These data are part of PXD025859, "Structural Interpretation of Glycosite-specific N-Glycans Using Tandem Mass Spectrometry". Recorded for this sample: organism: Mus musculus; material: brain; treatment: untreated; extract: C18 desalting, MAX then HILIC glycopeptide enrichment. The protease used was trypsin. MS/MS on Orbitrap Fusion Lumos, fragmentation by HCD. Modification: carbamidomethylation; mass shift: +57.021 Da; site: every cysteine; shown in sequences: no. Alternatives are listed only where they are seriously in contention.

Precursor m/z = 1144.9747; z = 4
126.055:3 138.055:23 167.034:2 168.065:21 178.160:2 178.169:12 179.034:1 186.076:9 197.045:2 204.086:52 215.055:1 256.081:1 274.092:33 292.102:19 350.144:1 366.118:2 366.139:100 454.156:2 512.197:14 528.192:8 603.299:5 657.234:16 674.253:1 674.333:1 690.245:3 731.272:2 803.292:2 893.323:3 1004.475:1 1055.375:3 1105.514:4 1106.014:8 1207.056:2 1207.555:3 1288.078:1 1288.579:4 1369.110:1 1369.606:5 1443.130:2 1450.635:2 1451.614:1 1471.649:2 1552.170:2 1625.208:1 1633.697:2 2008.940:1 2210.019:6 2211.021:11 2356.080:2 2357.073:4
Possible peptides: none found